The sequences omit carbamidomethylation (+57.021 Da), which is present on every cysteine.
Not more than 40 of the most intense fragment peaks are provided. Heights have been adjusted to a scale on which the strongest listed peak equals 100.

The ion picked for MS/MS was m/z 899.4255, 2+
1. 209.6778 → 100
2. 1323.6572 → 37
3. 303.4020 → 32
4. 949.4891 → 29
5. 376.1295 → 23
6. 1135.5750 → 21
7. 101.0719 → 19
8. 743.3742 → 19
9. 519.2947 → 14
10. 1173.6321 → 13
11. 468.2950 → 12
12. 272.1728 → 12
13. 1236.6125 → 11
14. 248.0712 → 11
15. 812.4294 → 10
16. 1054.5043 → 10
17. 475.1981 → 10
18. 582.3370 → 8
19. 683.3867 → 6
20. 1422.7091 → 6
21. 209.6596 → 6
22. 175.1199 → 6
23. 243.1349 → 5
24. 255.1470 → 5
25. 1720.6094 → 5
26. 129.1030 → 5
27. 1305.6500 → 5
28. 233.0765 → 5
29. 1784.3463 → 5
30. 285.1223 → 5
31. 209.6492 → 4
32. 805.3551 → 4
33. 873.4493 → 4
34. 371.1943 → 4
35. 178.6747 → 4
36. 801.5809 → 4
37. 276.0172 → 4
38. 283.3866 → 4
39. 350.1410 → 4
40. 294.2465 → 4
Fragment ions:
| m/z | ion |
|---|---|
| 101.07 | Q immonium |
| 175.12 | y1 |
| 248.07 | b2 |
| 255.15 | y2-NH3 |
| 272.17 | y2 |
| 376.13 | b3 |
| 468.30 | y4 |
| 475.20 | b4 |
| 582.34 | y5 |
| 683.39 | y6 |
| 812.43 | y7 |
| 949.49 | y8 |
| 1135.58 | y9 |
| 1236.61 | y10 |
| 1305.65 | y11-H2O |
| 1323.66 | y11 |
| 1422.71 | y12 |
Proposed sequence: SCQVSTWHETNPVPR
Conf.: 0.99
Chemical formula: C76H116N24O25S; Calculated monoisotopic mass: 1796.8264 Da; Mass error: +5.6 ppm; Matched intensity: 47%; Bonds covered: 12 of 14

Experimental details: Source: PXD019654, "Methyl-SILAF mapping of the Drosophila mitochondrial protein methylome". Organism: Drosophila melanogaster. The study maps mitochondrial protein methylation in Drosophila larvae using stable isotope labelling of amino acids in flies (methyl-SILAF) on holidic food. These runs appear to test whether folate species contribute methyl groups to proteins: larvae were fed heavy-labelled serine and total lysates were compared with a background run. Proteins were digested with trypsin. Spectra were acquired by HCD fragmentation.